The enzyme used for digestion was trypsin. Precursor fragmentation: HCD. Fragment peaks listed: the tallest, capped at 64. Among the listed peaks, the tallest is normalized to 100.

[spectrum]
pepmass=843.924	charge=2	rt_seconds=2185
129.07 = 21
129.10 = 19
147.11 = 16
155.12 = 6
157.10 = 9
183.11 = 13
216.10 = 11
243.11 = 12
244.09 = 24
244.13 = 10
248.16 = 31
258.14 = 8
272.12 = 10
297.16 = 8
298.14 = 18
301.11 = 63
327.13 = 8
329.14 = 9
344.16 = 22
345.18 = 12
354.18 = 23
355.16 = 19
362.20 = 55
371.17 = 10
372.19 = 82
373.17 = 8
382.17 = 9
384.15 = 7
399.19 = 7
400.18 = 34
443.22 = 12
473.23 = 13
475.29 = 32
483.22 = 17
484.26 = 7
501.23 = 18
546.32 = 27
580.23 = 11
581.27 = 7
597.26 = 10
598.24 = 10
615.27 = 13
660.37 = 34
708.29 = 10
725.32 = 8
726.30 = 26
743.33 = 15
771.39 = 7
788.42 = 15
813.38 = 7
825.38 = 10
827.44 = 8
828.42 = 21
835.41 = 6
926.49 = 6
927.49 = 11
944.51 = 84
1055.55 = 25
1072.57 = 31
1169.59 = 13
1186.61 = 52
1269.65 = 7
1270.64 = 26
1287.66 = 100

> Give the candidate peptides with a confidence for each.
{"GADGVTNQVGQNALNTK": "99%"}

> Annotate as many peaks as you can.
* 1287.66 = y12
* 944.51 = y9
* 372.19 = a5
* 301.11 = b4
* 362.20 = y3
* 1186.61 = y11
* 400.18 = b5
* 660.37 = y6
* 475.29 = y4
* 248.16 = y2
* 1072.57 = y10
* 546.32 = y5
* 1270.64 = y12-NH3
* 726.30 = b8-NH3
* 1055.55 = y10-NH3
* 244.09 = b3
* 344.16 = internal TNQ
* 129.07 = b2
* 828.42 = y8-NH3
* 129.10 = y1-H2O
* 501.23 = b6
* 483.22 = b6-H2O
* 147.11 = y1
* 743.33 = b8
* 788.42 = y7
* 615.27 = b7
* 473.23 = a6
* 1169.59 = y11-NH3
* 243.11 = internal NQ
* 345.18 = y3-NH3
* 443.22 = internal VTNQ
* 927.49 = y9-NH3
* 216.10 = a3
* 597.26 = b7-H2O
* 272.12 = internal DGV
* 825.38 = b9-NH3
* 371.17 = internal GQNA
* 382.17 = b5-H2O
* 157.10 = internal GV
* 258.14 = internal GVT
* 373.17 = internal DGVT
* 725.32 = b8-H2O
* 827.44 = y8-H2O
* 1269.65 = y12-H2O
* 771.39 = y7-NH3
* 835.41 = precursor-NH3++

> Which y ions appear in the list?
y1, y2, y3, y4, y5, y6, y7, y9, y10, y11 and y12.

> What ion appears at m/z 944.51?
That's y9 at m/z 944.51, in other words the last 9 residues (VGQNALNTK), charge 1+.